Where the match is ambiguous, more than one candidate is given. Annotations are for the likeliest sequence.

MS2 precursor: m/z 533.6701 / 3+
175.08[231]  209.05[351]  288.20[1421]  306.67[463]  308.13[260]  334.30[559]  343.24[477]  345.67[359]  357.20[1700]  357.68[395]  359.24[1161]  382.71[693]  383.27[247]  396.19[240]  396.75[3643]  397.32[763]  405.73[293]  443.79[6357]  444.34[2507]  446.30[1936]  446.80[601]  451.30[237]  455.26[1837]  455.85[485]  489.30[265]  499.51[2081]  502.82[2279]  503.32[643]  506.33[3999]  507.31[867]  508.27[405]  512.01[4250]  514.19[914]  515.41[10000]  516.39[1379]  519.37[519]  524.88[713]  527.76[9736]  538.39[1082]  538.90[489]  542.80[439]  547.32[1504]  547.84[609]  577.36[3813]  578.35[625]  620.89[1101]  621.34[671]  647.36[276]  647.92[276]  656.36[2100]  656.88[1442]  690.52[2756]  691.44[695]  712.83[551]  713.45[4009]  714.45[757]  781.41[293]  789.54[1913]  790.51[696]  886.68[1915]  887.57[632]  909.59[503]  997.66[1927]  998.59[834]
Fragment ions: y(1) (175.08), y(2) (288.20), y(3) (359.24), y(4) (506.33), y(5) (577.36), y(6) (690.52), y(6)^2 (345.67), y(7) (789.54), y(8) (886.68), y(8)^2 (443.79), y(10)^2 (542.80), b(2) (515.41), b(4) (713.45), b(4)^2 (357.20), b(6) (909.59), b(6)^2 (455.26), b(7)^2 (512.01), b(8)^2 (547.32), b(9)^2 (620.89), b(10)^2 (656.36), y(4)-NH3 (489.30), b(6)-H2O^2 (446.30), b(7)-H2O^2 (502.82), b(8)-H2O^2 (538.39), precursor-H2O^3 (527.76), y(4) isotope (507.31), b(2) isotope (516.39), y(5) isotope (578.35), y(6) isotope (691.44), b(4) isotope (714.45), y(7) isotope (790.51), y(8) isotope (887.57)
Suggested sequence: [TMTpro]-PLPTPVLAFAIR
Certainty: near certain, 99%
Modifications: a TMTpro tag on the N-terminus
Calculated monoisotopic mass: 1597.9880 Da
Protein: Phosphomannomutase (KY5_5049c, A0A291QEX6)
Protein positions: 125-136
Precursor neutral mass: 1597.988 Da
Order not shown by the fragments: P1-L2, P3-T4

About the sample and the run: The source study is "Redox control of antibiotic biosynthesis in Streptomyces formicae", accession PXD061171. Sample organism: Streptomyces formicae. Recorded for this sample: material: whole-cell biomass; medium: SFM agar; time: 5 days growth. Protein digestion was performed with trypsin. Run on Orbitrap Eclipse, fragmented with CID. Low-resolution MS/MS; allow 0.5 m/z on fragment masses.